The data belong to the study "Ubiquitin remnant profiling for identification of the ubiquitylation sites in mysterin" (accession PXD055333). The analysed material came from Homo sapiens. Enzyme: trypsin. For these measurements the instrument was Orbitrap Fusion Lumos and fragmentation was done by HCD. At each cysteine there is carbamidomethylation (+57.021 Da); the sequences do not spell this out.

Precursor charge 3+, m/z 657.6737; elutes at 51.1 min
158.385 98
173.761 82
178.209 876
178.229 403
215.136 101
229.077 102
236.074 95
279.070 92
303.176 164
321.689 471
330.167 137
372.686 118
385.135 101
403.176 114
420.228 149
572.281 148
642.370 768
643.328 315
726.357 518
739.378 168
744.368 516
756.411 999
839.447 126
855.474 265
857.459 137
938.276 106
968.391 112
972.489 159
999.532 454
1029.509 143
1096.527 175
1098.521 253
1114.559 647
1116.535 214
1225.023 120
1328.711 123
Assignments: 303.176 -> y2, 321.689 -> y4++, 330.167 -> internal TID, 372.686 -> b7++, 420.228 -> b8-H2O++, 572.281 -> b5, 642.370 -> y4, 643.328 -> b6, 726.357 -> b7-H2O, 739.378 -> y5-NH3, 744.368 -> b7, 756.411 -> y5, 839.447 -> b8-H2O, 855.474 -> y6, 857.459 -> b8, 972.489 -> b9, 999.532 -> y8, 1029.509 -> b10, 1098.521 -> b11-H2O, 1114.559 -> y9, 1116.535 -> b11, 1328.711 -> y11
Interpretation: HGLTYATIDGSVNPK(gg)QR - very high, 99%
Modified residues: a diglycine remnant of ubiquitin on K15 | Precursor error: +1.2 ppm | Backbone bonds with an ion: 10 of 16 | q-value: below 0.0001 | Measured neutral mass: 1969.999 Da | Residues the ladder does not order: H1-Y5, P14-K15, Q16-R17